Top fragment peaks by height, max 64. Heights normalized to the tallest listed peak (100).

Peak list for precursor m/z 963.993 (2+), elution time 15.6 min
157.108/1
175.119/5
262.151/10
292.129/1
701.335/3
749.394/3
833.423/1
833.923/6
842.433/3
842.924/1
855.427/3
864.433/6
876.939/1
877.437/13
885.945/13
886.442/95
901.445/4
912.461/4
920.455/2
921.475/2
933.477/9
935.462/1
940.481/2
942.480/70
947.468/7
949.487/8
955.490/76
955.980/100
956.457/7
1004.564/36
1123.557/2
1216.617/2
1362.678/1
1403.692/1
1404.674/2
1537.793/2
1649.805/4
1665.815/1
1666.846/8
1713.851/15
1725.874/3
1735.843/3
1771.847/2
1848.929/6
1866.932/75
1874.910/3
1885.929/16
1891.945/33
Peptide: YQTTVRYPNRVTGESR
Posterior probability: 90%
Formula: C82H131N27O27
Calculated mass: 1925.9708 Da
Matched intensity: 5%
Source protein: tyrosinase (SMACR_01459, A0A8S8ZTB1)
Precursor neutral mass: 1925.971 Da
Assigned peaks: 157.108 = y1-H2O, 175.119 = y1, 262.151 = y2, 292.129 = b2, 749.394 = b6, 833.423 = b14++, 876.939 = b15++, 901.445 = y8-NH3, 912.461 = b7, 1123.557 = b9, 1735.843 = b15-NH3

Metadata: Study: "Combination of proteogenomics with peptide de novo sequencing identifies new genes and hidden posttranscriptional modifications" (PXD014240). The sample is from Sordaria macrospora. Recorded for this sample: strain: R19027 (wild type); genotype: wild type; genome: PRJNA391581; material: mycelium; time: 7 days; medium: BMM liquid medium; method: trypsin digestion, pH 8. The protease used was trypsin.